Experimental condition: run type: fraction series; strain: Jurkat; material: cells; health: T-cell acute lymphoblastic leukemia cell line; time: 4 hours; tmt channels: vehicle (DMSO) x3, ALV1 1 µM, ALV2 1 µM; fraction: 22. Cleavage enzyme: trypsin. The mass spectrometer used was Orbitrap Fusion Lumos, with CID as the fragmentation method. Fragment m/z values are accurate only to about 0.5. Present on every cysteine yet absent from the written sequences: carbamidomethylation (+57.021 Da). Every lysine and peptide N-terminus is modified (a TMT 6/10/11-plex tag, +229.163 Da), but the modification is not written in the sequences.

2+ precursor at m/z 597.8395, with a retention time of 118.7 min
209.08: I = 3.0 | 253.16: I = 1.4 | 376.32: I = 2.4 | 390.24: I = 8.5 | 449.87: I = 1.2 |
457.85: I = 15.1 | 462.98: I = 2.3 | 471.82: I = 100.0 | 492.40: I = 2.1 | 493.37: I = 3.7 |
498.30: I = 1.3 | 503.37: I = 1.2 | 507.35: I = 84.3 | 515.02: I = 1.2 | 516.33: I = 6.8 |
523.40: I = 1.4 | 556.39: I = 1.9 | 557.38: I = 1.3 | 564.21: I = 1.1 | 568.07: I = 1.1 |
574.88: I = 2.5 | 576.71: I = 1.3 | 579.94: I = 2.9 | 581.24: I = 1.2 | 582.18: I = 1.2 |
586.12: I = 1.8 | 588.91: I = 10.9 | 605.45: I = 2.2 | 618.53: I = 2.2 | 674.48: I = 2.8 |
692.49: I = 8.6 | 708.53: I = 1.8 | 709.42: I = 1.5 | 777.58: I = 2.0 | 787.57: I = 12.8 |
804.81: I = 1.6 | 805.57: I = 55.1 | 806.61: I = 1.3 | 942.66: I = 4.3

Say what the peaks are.
  253.16 y2
  390.24 y3
  471.82 b6^2
  492.40 b2
  507.35 b7^2
  588.91 precursor-18^2
  605.45 b3
  674.48 b4-18
  692.49 b4
  787.57 b5-18
  805.57 b5
  806.61 b5 13C
  942.66 b6

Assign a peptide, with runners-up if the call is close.
- YVLSLHAY (confidence 0.99)

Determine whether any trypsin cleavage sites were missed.
Zero.

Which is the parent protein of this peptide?
Receptor-type tyrosine-protein phosphatase C (PTPRC, P08575), residues 455 to 462.